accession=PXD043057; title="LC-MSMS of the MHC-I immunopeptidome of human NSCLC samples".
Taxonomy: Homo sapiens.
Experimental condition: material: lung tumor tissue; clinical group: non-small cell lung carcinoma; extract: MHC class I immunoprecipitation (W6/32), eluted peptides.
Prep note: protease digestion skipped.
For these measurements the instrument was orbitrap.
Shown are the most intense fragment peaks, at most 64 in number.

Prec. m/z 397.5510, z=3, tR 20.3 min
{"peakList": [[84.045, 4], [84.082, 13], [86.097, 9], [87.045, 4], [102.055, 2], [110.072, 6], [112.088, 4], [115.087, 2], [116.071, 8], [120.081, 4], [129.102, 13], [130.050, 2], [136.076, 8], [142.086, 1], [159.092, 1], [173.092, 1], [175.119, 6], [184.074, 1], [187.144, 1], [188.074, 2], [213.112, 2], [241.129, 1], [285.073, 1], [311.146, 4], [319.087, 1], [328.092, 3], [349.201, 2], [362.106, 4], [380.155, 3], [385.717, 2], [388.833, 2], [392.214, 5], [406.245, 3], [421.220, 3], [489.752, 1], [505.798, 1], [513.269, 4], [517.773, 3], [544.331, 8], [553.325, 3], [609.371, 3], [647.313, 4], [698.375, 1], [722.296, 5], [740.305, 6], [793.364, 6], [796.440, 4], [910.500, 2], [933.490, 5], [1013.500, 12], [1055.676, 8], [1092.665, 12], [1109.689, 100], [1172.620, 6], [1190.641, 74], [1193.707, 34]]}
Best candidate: TRYPEVNRR [90%]
Modified residues: none; Calculated mass: 1189.6316 Da; Precursor error: -0.4 ppm; Backbone bonds with an ion: 4 of 8; From protein: Death domain-associated protein 6 (DAXX, Q9UER7); Organism: Homo sapiens; Precursor neutral mass: 1189.631 Da; Order not shown by the fragments: T1-R2, P4-E5, V6-R8
Fragment ions:
175.119	y1
544.331	y4
385.717	y6++
933.490	y7
421.220	b3
647.313	b5
241.129	b2-NH3
1190.641	p
84.045	Imm-E-H2O
102.055	Imm-E
112.088	Imm-R-NH3
136.076	Imm-Y